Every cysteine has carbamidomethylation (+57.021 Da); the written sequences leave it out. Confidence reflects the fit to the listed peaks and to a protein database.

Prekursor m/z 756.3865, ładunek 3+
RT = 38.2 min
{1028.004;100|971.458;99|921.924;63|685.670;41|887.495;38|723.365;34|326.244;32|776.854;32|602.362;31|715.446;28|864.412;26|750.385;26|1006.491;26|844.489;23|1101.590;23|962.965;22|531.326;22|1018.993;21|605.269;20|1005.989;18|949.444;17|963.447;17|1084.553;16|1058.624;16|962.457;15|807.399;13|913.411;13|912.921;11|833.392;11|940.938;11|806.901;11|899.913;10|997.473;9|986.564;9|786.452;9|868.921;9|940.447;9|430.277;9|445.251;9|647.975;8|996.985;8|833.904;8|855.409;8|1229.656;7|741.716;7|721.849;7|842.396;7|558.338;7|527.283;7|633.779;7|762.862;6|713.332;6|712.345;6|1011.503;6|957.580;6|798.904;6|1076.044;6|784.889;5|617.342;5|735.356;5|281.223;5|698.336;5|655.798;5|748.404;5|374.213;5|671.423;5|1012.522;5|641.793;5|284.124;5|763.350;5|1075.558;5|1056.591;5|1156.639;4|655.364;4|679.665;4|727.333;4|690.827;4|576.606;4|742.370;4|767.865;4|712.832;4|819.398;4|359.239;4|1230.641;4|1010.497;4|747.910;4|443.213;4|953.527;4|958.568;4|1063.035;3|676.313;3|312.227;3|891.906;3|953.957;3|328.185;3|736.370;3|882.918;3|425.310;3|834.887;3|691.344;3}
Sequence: VLIVDDVASSGDTLELATALAR with a calcium ion in place of two protons (+37.947 Da) (unlocalised)
Confidence: 0.90
Measured neutral mass: 2266.138 Da
Fragment assignments:
ion	m/z
y20²⁺	1028.004
y19²⁺	971.458
y18²⁺	921.924
y20³⁺	685.670
y21³⁺	723.365
b3	326.244
y6	602.362
y7	715.446
y17²⁺	864.412
parent-H2O³⁺	750.385
y8	844.489
y19-H2O²⁺ M+1	962.965
y5	531.326
y20-H2O²⁺	1018.993
y21²⁺	1084.553
y10	1058.624
y19-H2O²⁺	962.457
y16²⁺ M+1	807.399
y18-NH3²⁺	913.411
y18-H2O²⁺	912.921
y16²⁺	806.901
y4	430.277
y19³⁺	647.975
y17-H2O²⁺	855.409
y14²⁺	721.849
y14-NH3²⁺	713.332
y9	957.580
y21-NH3²⁺	1076.044
b6	655.364
y14-H2O²⁺	712.832
y3	359.239
int IVDD	443.213
int IVD	328.185
b4	425.310

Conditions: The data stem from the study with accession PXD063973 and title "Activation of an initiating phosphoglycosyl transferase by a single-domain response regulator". The sample originates from Myxococcus xanthus DK 1622. Conditions of this sample: strain: DK1622 background; material: cells. Proteolysis was carried out with trypsin. Peptides were fragmented with HCD and the spectra were recorded on Orbitrap Exploris 480.